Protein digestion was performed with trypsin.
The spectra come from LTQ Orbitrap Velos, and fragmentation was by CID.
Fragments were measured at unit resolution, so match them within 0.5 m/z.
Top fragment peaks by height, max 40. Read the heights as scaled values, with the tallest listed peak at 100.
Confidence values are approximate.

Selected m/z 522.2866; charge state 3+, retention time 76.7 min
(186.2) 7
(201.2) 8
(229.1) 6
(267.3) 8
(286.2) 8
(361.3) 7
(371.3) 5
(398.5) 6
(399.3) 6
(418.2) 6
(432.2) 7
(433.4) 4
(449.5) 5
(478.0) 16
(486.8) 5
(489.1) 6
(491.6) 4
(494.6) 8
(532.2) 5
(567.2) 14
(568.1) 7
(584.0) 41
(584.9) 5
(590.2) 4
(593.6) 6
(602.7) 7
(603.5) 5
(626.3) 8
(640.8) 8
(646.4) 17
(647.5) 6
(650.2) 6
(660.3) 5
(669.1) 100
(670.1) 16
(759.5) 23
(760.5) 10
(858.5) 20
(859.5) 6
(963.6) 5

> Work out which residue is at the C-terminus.
It is arginine (R).

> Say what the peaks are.
361.3 y(3) +GER, 432.2 y(4) +A, 449.5 y(9)^2, 478.0 y(10)^2 +G, 584.0 y(12)^2 +IV, 669.1 y(14)^2 +GL, 229.1 b(2) +DI, 399.3 b(4) +GL, 963.6 b(10), 567.2 b(12)^2 +VA, 201.2 a(2)

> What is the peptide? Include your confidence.
DIGLIVGHTGVAAGER - almost certain

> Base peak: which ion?
It is y(14)^2 at m/z 669.1: the last 14 residues (GLIVGHTGVAAGER), charge 2+.

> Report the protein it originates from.
Methyltransferase domain-containing protein (JK351_01380, A0A8T5C6P6), residues 71 to 86.

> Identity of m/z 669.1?
At m/z 669.1 the ion is y(14)^2, which denotes the last 14 residues (GLIVGHTGVAAGER), charge 2+.

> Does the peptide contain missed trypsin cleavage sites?
Missed sites: 0.